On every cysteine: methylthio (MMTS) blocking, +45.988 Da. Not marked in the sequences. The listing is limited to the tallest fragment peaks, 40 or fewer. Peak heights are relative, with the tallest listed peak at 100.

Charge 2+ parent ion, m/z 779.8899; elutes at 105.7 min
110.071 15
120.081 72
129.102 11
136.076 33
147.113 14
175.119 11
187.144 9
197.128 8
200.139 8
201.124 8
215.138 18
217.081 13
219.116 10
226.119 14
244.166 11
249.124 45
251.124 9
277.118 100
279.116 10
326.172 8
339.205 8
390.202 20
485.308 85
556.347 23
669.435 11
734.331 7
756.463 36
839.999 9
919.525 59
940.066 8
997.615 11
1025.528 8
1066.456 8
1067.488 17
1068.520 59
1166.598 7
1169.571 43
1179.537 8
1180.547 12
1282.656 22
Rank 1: FELTCYSLAPQIK, 0.99
Modified residues: only the fixed ones
Mass error: +5.2 ppm
Explained intensity: 79%
Bond coverage: 9 of 12
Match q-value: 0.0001
Identified fragments: 120.081 = imm F, 129.102 = y1-18, 136.076 = imm Y, 147.113 = y1, 187.144 = int(LT-28), 197.128 = int(LT-18), 201.124 = int(SL), 215.138 = int(LT), 226.119 = int(PQ), 249.124 = a2, 277.118 = b2, 339.205 = int(PQI), 390.202 = b3, 485.308 = y4, 556.347 = y5, 669.435 = y6, 756.463 = y7, 919.525 = y8, 1068.520 = y9, 1169.571 = y10, 1282.656 = y11

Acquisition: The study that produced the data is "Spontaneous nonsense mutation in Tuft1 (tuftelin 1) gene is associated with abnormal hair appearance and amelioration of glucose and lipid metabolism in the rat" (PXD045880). The sample was taken from Rattus norvegicus. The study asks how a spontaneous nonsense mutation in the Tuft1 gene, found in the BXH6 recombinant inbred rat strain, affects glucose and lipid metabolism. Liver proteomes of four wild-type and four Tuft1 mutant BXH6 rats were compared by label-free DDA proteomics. Experimental condition: strain: BXH6 recombinant inbred; material: liver; genotype: Tuft1 nonsense mutant. Proteolysis was carried out with trypsin. Acquired on Orbitrap Exploris 480 with HCD.